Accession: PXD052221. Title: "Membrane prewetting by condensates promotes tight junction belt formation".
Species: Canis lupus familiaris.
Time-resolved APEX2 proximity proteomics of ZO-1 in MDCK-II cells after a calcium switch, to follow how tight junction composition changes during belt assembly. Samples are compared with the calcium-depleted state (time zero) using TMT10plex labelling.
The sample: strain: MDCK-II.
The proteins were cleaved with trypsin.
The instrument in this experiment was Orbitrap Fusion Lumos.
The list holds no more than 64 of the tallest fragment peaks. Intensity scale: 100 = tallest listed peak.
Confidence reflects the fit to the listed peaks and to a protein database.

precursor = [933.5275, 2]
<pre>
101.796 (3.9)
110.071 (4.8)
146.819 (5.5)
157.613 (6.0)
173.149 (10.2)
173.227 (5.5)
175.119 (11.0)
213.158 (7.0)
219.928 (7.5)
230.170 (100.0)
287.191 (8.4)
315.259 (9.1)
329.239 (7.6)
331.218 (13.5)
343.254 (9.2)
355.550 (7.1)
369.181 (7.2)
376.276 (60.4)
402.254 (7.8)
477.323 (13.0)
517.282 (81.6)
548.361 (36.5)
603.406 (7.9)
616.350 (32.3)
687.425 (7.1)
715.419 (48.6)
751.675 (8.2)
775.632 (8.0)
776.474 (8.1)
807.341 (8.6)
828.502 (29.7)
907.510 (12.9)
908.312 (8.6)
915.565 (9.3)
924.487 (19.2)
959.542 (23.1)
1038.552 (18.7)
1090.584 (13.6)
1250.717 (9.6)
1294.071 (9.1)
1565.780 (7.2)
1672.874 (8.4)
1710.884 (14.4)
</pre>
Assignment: [TMT6plex]-TADVVIMMLDATK[TMT6plex] (secure)
Formula: C76[13C]8H146N16[15N]2O24S2; Theoretical neutral mass: 1865.0408 Da; Precursor error: -0.2 ppm; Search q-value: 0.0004; Protein's organism: Canis lupus; Observed mass: 1865.040 Da
Peaks accounted for: 213.158 internal-VI, 230.170 whole tag, 331.218 b1, 376.276 y1, 402.254 b2, 477.323 y2, 517.282 b3, 548.361 y3, 616.350 b4, 687.425 a5, 715.419 b5, 776.474 y5, 828.502 b6, 907.510 y6, 959.542 b7, 1038.552 y7, 1090.584 b8